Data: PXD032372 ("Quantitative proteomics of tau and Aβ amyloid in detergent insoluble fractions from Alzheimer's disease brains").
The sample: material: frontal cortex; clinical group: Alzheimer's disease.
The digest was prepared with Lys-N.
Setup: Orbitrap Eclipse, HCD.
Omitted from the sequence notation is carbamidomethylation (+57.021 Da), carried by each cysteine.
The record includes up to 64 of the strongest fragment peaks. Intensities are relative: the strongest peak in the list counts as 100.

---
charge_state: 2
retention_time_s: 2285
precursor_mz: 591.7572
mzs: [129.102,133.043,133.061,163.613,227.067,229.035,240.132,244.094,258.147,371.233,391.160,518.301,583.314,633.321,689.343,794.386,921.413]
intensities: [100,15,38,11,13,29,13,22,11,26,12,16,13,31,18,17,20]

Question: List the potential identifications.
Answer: KELFDQCEN
Chance of being right: 0.99
Other contenders: nothing close

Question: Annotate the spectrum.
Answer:
y1	133.061
b2	258.147
b3	371.233
b4	518.301
b5	633.321
b7	921.413
y2-H2O	244.094
b2-H2O	240.132
internal FDQ	391.160
imm. C(cam)	133.043

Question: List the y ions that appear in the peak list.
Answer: y1.

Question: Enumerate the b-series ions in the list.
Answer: b2, b3, b4, b5 and b7.

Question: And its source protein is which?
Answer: ADP-ribosylation factor-binding protein GGA3 (GGA3, Q9NZ52), residues 249 to 257.

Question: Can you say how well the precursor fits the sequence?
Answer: The m/z calculates to 591.7584, so the error is -2.1 ppm.